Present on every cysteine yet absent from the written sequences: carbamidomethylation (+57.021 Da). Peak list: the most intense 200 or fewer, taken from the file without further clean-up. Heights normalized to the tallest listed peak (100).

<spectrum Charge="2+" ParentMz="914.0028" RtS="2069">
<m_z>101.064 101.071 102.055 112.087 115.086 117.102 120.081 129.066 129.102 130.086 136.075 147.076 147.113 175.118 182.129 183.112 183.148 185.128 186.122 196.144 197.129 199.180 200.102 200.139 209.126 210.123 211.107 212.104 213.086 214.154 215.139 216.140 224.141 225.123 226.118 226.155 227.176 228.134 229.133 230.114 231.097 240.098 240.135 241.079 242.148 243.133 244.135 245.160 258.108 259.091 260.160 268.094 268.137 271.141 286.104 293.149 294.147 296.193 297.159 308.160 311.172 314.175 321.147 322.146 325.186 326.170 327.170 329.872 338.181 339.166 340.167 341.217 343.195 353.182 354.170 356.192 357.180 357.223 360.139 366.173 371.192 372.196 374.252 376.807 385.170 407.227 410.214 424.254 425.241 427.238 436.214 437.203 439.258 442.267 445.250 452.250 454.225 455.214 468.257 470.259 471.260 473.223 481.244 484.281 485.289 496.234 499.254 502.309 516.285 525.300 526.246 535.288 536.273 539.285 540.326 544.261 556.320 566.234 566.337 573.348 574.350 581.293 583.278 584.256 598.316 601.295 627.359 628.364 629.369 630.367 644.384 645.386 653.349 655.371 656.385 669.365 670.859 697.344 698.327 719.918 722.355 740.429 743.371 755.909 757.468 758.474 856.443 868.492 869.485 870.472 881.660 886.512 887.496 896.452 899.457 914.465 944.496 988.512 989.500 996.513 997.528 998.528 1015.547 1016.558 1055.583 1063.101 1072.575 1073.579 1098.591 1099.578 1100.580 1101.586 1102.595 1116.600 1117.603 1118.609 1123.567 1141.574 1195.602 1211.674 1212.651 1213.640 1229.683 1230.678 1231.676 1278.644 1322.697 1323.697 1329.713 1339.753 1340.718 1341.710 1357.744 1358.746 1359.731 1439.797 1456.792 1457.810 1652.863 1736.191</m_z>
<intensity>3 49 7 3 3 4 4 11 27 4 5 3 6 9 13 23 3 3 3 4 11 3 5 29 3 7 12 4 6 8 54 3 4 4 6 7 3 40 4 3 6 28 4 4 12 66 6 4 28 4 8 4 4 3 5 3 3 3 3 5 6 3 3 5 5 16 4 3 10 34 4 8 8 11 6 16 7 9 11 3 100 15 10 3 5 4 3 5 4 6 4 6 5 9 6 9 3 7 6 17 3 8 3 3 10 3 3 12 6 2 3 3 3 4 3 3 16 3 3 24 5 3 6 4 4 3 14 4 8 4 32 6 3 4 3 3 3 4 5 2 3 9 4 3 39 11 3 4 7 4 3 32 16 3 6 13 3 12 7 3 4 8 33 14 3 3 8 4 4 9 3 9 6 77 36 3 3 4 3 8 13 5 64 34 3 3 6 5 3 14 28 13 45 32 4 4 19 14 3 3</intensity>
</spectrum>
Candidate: LEQVQLTEELAAQRAK
Probability correct: 0.99
Lower-ranked matches: none close
Molecular formula: C78H135N23O27 | Monoisotopic mass: 1825.9898 Da | Bond coverage: 13 of 15 | Neutral mass: 1825.991 Da
Matched peaks:
147.113  y1
374.252  y3
502.309  y4
573.348  y5
644.384  y6
757.468  y7
886.512  y8
1015.547  y9
1116.600  y10
1229.683  y11
1357.744  y12
243.133  b2
371.192  b3
470.259  b4
598.316  b5
129.102  y1-H2O
130.086  y1-NH3
200.139  y2-H2O
357.223  y3-NH3
556.320  y5-NH3
627.359  y6-NH3
868.492  y8-H2O
869.485  y8-NH3
998.528  y9-NH3
1098.591  y10-H2O
1099.578  y10-NH3
1211.674  y11-H2O
1212.651  y11-NH3
1340.718  y12-NH3
670.859  y12-NH3++
1439.797  y13-NH3
225.123  b2-H2O
353.182  b3-H2O
354.170  b3-NH3
452.250  b4-H2O
581.293  b5-NH3
215.139  a2
343.195  a3
442.267  a4
185.128  internal LA
200.102  internal AQ
213.086  internal TE-H2O
214.154  internal QL-CO
228.134  internal QV
230.114  internal EQ-CO
231.097  internal TE
240.098  internal EQ-H2O
241.079  internal EE-H2O
242.148  internal QL
258.108  internal EQ
259.091  internal EE
271.141  internal AAQ
341.217  internal VQL
356.192  internal QVQ
360.139  internal TEE
427.238  internal AAQR
473.223  internal LTEE
101.071  Imm-Q
102.055  Imm-E
112.087  Imm-R-NH3
216.140  a2 isotope
244.135  b2 isotope
372.196  b3 isotope
471.260  b4 isotope
574.350  y5 isotope
628.364  y6-NH3 isotope
645.386  y6 isotope
758.474  y7 isotope
1016.558  y9 isotope
1100.580  y10-NH3 isotope
1117.603  y10 isotope
1118.609  y10 2nd isotope
1230.678  y11 isotope
1231.676  y11 2nd isotope
1341.710  y12-NH3 isotope
1358.746  y12 isotope

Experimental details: Recorded for this sample: run type: standard. Note that fragmentation was by HCD. The peptides are synthetic standards.